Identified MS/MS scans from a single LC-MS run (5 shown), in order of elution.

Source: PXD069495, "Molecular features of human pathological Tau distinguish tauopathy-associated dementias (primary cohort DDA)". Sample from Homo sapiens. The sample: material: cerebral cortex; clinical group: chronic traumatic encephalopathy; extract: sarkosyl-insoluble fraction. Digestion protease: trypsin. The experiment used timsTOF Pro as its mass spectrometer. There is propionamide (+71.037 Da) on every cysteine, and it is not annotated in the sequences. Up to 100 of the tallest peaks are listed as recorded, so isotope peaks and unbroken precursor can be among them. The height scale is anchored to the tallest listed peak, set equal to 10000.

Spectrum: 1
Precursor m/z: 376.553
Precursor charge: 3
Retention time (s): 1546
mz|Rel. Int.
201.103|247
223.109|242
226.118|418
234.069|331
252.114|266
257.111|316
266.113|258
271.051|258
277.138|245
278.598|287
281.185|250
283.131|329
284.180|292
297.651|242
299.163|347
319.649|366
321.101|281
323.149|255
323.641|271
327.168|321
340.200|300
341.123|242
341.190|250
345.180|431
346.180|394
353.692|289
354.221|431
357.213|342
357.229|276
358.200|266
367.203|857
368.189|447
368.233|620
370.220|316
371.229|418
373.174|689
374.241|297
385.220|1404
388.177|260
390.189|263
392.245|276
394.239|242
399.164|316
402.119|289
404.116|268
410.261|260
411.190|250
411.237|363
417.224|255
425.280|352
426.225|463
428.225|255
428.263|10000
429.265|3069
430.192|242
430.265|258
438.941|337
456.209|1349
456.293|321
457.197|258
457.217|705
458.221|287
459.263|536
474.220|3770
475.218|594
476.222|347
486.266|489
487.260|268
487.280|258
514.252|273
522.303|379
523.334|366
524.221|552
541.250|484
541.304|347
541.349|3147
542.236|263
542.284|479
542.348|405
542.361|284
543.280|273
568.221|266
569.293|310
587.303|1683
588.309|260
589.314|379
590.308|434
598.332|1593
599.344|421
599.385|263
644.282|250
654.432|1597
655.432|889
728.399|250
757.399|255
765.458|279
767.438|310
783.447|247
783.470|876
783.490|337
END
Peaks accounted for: 327.168 b3-H2O+, 340.200 y3-NH3+, 345.180 b3+, 357.229 y3+, 371.229 internal-KEL, 373.174 internal-DKE, 392.245 y7++, 410.261 y4-H2O+, 411.237 y4-NH3+, 428.263 y4+, 429.265 y4+ isotope, 430.265 y4+ 2nd isotope, 456.209 b4-H2O+, 456.293 y8++, 457.197 b4-NH3+, 457.217 b4-H2O+ isotope, 458.221 b4-H2O+ 2nd isotope, 474.220 b4+, 523.334 y5-H2O+, 541.349 y5+, 542.348 y5+ isotope, 569.293 b5-H2O+, 587.303 b5+, 588.309 b5+ isotope, 654.432 y6+, 655.432 y6+ isotope, 765.458 y7-H2O+, 783.470 y7+
Shortlist:
1. TDKELIAT[Dehydrated]VR 0.85

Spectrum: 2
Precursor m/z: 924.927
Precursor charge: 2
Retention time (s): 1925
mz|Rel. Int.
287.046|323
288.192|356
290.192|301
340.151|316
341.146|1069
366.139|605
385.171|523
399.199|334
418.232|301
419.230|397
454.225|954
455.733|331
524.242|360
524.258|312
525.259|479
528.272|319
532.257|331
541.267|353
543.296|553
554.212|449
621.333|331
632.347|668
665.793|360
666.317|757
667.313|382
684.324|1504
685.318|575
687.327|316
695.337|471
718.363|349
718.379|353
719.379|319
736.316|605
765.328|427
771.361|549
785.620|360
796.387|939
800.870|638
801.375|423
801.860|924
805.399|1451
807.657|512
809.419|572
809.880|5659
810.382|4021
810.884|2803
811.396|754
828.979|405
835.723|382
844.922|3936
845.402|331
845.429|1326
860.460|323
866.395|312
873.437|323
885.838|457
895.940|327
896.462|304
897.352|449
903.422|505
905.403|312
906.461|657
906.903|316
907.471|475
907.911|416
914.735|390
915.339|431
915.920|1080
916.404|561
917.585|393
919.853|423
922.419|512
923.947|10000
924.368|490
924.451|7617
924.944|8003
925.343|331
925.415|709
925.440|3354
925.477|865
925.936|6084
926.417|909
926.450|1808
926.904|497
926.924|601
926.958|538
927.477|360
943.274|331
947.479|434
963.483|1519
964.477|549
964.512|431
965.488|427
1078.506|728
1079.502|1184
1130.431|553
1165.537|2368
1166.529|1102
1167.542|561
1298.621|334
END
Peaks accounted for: 341.146 internal-PEN, 418.232 y4+, 541.267 internal-PENLS, 554.212 b5-NH3+, 666.317 b6-H2O+, 684.324 b6+, 718.379 y7+, 719.379 y7+ isotope, 771.361 b7+, 800.870 y16-H2O++, 801.375 y16-H2O++ isotope, 805.399 y8+, 809.880 y16++, 810.382 y16++ isotope, 810.884 y16++ 2nd isotope, 906.461 y9+, 907.471 y9+ isotope, 915.920 parent-H2O++, 916.404 parent-NH3++, 963.483 y10+, 1078.506 y11+, 1165.537 y12+
Shortlist:
1. ETPENLSN[Deamidated]GTSSNVEAAK 0.90

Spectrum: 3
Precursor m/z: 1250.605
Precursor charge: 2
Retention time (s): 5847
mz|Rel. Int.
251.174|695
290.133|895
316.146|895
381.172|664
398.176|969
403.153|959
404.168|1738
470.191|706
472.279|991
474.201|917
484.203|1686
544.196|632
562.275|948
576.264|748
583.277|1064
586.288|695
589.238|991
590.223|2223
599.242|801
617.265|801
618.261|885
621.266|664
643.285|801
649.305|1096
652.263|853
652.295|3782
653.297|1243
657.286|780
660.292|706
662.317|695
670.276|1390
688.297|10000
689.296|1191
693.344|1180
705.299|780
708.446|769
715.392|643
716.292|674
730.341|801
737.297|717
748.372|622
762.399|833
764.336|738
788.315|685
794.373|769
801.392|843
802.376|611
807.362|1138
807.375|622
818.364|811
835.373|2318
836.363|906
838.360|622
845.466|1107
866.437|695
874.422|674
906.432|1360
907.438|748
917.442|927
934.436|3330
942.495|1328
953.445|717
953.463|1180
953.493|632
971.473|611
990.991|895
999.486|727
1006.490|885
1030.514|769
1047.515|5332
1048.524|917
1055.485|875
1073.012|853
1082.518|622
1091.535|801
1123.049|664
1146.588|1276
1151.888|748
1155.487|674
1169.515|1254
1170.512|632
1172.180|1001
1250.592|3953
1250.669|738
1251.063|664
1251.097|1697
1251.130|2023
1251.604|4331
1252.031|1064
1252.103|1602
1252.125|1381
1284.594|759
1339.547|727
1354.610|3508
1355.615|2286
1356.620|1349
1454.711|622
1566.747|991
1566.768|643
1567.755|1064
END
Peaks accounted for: 474.201 b4+, 589.238 b5+, 652.295 y5+, 653.297 y5+ isotope, 670.276 b6-H2O+, 688.297 b6+, 689.296 b6+ isotope, 807.375 a7+, 835.373 b7+, 866.437 y7+, 934.436 b8+, 953.463 y8+, 1047.515 b9+, 1048.524 b9+ isotope, 1082.518 y9+, 1146.588 b10+, 1169.515 y10+, 1170.512 y10+ isotope, 1354.610 y12+, 1355.615 y12+ isotope, 1356.620 y12+ 2nd isotope, 1566.768 y14+
Shortlist:
1. CLDADVFVLVANSESTLM[Oxidation]QTEK 0.99

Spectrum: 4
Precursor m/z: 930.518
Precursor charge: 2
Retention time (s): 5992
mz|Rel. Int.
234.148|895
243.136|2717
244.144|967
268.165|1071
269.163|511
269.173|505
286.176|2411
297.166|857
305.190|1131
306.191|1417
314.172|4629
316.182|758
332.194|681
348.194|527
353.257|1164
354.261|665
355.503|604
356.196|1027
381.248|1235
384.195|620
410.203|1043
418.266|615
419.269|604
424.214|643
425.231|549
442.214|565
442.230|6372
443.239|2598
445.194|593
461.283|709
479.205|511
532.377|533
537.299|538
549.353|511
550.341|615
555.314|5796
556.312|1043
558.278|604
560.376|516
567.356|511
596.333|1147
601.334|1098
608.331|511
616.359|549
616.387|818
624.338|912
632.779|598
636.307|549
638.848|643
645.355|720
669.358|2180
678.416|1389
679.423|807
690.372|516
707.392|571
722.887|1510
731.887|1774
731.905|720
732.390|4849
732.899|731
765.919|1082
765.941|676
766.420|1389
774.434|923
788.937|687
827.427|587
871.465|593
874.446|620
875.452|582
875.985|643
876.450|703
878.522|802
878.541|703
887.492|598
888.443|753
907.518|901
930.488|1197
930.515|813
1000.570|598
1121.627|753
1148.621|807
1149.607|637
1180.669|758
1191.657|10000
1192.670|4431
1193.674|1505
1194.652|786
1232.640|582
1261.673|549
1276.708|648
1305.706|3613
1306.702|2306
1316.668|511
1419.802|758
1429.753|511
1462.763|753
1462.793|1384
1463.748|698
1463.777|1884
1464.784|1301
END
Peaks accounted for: 234.148 y2+, 243.136 b2+, 286.176 a3+, 314.172 b3+, 348.194 internal-SLF, 356.196 internal-QLN, 418.266 y4+, 424.214 b4-H2O+, 442.230 b4+, 537.299 b5-H2O+, 555.314 b5+, 556.312 b5+ isotope, 596.333 y11++, 669.358 b6+, 678.416 y6+, 679.423 y6+ isotope, 766.420 b7+, 878.541 y8+, 930.515 parent++, 1191.657 y11+, 1192.670 y11+ isotope, 1193.674 y11+ 2nd isotope, 1305.706 y12+, 1306.702 y12+ isotope
Shortlist:
1. [Formyl]-TLAQLNPESSLFIIASK 0.85

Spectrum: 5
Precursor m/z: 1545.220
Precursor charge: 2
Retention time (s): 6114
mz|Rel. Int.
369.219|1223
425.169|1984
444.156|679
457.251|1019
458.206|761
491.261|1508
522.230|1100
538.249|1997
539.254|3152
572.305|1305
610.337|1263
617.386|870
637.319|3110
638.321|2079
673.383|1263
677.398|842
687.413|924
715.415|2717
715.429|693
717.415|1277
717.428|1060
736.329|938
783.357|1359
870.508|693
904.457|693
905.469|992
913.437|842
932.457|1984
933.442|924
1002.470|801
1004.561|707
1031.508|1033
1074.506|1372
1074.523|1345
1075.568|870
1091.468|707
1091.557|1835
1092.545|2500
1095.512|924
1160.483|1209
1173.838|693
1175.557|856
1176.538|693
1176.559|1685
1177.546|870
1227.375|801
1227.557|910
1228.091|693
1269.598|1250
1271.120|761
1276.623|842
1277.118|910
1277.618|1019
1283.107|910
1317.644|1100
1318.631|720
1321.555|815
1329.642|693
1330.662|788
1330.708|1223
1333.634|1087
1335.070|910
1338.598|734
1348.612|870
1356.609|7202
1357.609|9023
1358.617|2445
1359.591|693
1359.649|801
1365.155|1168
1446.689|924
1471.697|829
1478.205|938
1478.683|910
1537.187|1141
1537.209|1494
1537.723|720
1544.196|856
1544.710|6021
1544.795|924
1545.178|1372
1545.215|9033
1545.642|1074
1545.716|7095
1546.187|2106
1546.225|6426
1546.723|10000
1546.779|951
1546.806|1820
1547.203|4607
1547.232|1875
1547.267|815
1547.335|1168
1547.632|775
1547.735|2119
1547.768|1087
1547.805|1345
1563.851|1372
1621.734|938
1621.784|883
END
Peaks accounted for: 425.169 y3+, 538.249 y4+, 637.319 y5+, 638.321 y5+ isotope, 715.415 b7+, 783.357 y6-NH3+, 1074.523 b10-NH3+, 1091.557 b10+, 1160.483 y9+, 1317.644 b12+, 1338.598 y11-H2O+, 1356.609 y11+, 1357.609 y11+ isotope, 1358.617 y11+ 2nd isotope
Shortlist:
1. FLLGNVADFNPETDSIPVNDMYVIDQY 0.90